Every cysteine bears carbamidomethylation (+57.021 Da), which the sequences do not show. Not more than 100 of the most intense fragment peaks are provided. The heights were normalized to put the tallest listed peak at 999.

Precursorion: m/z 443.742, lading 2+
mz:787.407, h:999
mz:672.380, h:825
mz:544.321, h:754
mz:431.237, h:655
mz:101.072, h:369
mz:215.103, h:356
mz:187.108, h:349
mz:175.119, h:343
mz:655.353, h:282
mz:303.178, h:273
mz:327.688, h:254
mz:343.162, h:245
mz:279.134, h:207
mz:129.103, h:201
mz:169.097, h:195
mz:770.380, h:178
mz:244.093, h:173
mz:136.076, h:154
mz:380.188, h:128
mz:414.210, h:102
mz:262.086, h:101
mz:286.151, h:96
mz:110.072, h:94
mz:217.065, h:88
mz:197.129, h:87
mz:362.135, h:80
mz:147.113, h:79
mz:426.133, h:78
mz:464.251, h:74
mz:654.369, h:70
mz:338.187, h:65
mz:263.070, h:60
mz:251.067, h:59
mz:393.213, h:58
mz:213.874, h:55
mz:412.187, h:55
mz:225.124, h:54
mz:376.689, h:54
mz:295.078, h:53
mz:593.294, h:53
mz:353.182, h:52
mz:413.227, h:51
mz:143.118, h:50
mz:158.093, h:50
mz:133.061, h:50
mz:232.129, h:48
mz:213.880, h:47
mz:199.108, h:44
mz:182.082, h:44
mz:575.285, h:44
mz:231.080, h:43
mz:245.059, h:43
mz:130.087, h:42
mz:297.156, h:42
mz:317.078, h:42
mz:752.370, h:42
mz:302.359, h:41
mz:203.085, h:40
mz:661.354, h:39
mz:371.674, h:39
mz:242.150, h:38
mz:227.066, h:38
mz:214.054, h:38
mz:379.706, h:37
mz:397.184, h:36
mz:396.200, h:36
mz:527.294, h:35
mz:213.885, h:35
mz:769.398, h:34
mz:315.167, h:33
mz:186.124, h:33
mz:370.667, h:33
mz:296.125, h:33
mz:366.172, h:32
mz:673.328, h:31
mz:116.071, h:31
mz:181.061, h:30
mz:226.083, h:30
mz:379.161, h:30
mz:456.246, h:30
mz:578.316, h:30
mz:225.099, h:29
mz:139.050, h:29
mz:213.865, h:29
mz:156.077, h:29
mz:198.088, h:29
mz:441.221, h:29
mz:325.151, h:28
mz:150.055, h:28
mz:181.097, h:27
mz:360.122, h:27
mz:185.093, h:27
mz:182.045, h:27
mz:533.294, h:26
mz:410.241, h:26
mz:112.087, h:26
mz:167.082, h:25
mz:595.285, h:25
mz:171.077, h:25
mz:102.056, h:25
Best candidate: VDQLQQR [firm]
PTMs: none | Calculated monoisotopic mass: 885.4668 Da | Matched intensity: 60% | Residues the ladder does not order: none
Fragment ions:
Imm-Q 101.07
Imm-R-NH3 112.09
y(1)-NH3 158.09
y(1) 175.12
a(2) 187.11
b(2) 215.10
internal QL 242.15
internal DQ 244.09
y(2)-NH3 286.15
y(2) 303.18
a(3) 315.17
b(3)-H2O 325.15
b(3) 343.16
y(3)-H2O 413.23
y(3)-NH3 414.21
y(3) 431.24
b(4) 456.25
y(4)-NH3 527.29
y(4) 544.32
y(5)-NH3 655.35
y(5) 672.38
y(6)-H2O 769.40
y(6)-NH3 770.38
y(6) 787.41

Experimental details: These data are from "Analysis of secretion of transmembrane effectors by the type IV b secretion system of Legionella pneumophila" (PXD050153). In terms of species, the sample is from Legionella pneumophila. Enzymatic digestion was performed using trypsin. For these measurements the instrument was Q Exactive and fragmentation was done by HCD.